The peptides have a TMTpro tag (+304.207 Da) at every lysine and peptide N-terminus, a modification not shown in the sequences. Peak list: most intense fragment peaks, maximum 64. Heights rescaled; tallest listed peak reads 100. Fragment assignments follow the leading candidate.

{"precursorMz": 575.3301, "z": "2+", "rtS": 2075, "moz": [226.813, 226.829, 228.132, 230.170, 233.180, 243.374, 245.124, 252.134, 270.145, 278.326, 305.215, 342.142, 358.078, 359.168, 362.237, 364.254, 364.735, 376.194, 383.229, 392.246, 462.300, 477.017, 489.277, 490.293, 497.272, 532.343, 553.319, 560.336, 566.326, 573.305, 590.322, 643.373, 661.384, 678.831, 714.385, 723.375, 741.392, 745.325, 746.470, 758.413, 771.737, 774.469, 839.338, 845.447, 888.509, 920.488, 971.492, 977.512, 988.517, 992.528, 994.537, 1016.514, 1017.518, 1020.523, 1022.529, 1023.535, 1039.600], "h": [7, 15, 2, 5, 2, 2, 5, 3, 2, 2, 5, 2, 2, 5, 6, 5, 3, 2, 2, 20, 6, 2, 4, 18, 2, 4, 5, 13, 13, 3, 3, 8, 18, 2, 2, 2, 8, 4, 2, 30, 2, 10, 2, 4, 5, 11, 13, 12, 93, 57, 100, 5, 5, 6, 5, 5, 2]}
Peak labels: y2-17 = 245.124, internal PAT-18 = 252.134, internal PAT = 270.145, intact tag = 305.215, y3-17 = 359.168, a1 = 364.254, y3 = 376.194, internal PATL = 383.229, b1 = 392.246, y4 = 489.277, internal PATLN = 497.272, a3 = 532.343, b3 = 560.336, precursor-18^2+ = 566.326, y5 = 590.322, b4-18 = 643.373, b4 = 661.384, y7-17 = 741.392, a5 = 746.470, y7 = 758.413, b5 = 774.469, b6 = 888.509
Candidate: SPATLNSR - 99%
Mods: only the fixed ones
Formula: C42[13C]7H85N13[15N]2O16
Share of listed intensity explained: 29%
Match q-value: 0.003
Protein: Trypsin (P00761)
Residues: 100-107
Neutral mass: 1148.646 Da
Peptide ends: one end was not made by the enzyme
Order taken from the database: P2-A3, S7-R8

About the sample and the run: Digestion was done with trypsin. For these measurements the instrument was Orbitrap Fusion Lumos.